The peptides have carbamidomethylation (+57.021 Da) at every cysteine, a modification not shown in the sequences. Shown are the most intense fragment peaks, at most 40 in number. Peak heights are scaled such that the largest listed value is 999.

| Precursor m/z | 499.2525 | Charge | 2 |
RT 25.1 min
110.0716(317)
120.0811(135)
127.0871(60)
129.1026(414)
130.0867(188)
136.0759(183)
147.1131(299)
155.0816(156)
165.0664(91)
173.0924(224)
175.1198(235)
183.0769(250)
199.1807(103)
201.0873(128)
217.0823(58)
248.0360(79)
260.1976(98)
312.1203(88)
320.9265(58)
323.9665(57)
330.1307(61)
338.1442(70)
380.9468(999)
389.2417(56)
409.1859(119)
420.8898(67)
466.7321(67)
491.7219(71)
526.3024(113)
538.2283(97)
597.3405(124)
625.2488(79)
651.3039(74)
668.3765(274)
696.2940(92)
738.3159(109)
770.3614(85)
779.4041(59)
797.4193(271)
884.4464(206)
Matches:
* [Acetyl]-ASEAAHEIK	probable, 85%
* none of these	unlikely, 15%
Modified residues: acetylation on the N-terminus | Chemical formula: C42H68N12O16 | Monoisotopic mass: 996.4876 Da | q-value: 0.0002 | Protein's organism: Bombyx mori | Neutral mass: 996.490 Da | Residues whose order the peaks leave open: none
What each peak is:
  110.0716 imm H
  129.1026 y1-H2O
  130.0867 y1-NH3
  147.1131 y1
  173.0924 a2
  183.0769 b2-H2O
  201.0873 b2
  217.0823 int. SE
  260.1976 y2
  312.1203 b3-H2O
  330.1307 b3
  389.2417 y3
  409.1859 int. EAAH
  526.3024 y4
  597.3405 y5
  668.3765 y6
  738.3159 b7
  779.4041 y7-H2O
  797.4193 y7
  884.4464 y8

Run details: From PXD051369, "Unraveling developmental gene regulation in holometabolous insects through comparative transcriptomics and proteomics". Sample from Bombyx mori. Proteolytic enzyme: trypsin. Instrument: Orbitrap Exploris 480; fragmentation: HCD.